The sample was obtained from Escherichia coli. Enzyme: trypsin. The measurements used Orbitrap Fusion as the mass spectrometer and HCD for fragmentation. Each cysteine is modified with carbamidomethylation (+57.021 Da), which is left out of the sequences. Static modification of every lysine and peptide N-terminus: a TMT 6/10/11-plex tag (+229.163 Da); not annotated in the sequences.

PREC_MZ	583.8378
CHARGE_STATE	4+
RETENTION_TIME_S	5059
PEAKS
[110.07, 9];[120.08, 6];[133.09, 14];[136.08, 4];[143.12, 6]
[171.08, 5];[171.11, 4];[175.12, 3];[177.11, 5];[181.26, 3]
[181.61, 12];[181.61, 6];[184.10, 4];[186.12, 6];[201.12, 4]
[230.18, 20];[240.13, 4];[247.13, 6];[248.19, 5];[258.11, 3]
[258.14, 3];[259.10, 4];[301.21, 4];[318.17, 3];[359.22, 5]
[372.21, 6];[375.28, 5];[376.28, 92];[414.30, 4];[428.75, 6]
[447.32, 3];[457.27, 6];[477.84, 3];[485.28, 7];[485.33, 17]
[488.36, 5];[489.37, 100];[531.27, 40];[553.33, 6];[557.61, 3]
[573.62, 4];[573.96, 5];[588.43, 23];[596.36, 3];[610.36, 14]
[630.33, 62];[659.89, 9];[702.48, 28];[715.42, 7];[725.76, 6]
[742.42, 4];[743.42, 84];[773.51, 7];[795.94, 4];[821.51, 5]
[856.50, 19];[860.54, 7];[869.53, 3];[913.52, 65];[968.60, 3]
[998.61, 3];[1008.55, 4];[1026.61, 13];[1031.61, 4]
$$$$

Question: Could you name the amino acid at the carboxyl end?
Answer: Lysine, symbol K.

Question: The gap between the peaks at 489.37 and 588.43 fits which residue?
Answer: Delta = 99.06; match: valine (V) (residue mass 99.07).

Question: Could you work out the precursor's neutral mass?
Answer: M = (m/z − 1.00728) × 4 = 2331.322 Da.

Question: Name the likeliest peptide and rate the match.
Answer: EGDVLLGISTSGNSANVIK (99%)

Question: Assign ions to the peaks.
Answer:
376.28 → y1
489.37 → y2
588.43 → y3
702.48 → y4
773.51 → y5
860.54 → y6
1031.61 → y8
610.36 → y10^2
359.22 → b1
531.27 → b3
630.33 → b4
743.42 → b5
856.50 → b6
913.52 → b7
1026.61 → b8
715.42 → a5
998.61 → a8
143.12 → LG-CO internal
171.11 → LG internal
201.12 → IS internal
240.13 → GIS-H2O internal
258.14 → GIS internal
259.10 → SGN internal

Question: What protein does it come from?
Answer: Phosphoheptose isomerase (gmhA, P63225), residues 111 to 129.

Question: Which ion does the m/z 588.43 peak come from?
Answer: For m/z 588.43, the assignment is y3: the last 3 residues (VIK), charge 1+.

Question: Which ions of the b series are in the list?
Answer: b1, b3, b4, b5, b6, b7 and b8.